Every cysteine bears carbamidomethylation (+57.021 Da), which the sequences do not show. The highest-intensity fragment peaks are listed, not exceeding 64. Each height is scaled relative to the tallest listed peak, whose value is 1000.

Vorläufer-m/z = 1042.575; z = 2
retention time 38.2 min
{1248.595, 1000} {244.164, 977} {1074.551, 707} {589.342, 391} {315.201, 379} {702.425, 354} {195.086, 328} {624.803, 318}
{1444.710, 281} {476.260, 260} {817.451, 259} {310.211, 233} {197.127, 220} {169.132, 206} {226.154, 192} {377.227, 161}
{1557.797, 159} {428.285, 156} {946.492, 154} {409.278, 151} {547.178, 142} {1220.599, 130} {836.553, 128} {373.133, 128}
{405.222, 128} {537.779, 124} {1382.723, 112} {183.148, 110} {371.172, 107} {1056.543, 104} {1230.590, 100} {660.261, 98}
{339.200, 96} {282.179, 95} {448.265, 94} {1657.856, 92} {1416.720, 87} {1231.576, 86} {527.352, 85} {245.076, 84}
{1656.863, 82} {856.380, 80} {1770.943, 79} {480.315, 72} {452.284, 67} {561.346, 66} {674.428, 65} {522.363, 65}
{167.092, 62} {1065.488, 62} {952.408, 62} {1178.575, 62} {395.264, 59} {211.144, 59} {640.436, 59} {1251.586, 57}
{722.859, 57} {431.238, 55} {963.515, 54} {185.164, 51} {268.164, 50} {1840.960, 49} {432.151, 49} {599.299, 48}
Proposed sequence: unassigned
Neutral mass: 2083.135 Da

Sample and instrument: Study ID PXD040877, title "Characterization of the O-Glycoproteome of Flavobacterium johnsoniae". The sample was taken from Flavobacterium johnsoniae UW101. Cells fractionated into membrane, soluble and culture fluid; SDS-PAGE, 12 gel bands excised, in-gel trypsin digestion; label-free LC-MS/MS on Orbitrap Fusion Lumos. Conditions of this sample: strain: UW101; material: soluble fraction; extract: SDS-PAGE gel bands, trypsin digest. Protein digestion was performed with trypsin. MS instrument: Orbitrap Fusion Lumos.